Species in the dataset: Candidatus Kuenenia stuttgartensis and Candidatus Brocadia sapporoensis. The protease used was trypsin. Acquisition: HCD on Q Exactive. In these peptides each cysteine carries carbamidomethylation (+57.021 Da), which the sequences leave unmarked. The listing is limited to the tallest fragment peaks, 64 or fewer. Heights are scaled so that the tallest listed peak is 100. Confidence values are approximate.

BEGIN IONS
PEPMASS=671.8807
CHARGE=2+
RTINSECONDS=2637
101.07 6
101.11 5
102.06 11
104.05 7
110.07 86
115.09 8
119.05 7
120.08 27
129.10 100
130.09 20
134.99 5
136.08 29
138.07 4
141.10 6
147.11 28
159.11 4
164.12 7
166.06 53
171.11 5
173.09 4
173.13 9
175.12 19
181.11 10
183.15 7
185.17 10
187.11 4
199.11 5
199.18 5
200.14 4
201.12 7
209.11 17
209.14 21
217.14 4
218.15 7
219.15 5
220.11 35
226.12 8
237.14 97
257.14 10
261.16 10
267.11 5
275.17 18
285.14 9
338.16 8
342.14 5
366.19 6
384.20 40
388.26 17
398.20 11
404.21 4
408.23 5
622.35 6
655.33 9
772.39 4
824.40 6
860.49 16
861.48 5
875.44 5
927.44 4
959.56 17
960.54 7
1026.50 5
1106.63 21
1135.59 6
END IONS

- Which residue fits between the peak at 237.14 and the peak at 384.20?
  A difference of 147.06 is observed; it matches phenylalanine (F), residue mass 147.07.

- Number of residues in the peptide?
  Peptide length = 13 residues.

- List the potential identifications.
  {"VHFVGNTSIIGAK": "99%"}

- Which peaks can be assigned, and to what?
  129.10 y1-H2O | 237.14 b2 | 110.07 imm. H | 384.20 b3 | 147.11 y1 | 120.08 imm. F | 209.14 a2 | 1106.63 y11 | 130.09 y1-NH3 | 275.17 y3 | 388.26 y4 | 959.56 y10 | 860.49 y9 | 257.14 HF-CO internal | 285.14 HF internal | 218.15 y2 | 201.12 y2-NH3 | 366.19 b3-H2O | 622.35 y12++ | 824.40 b8-H2O | 171.11 IG internal | 101.11 imm. K | 200.14 y2-H2O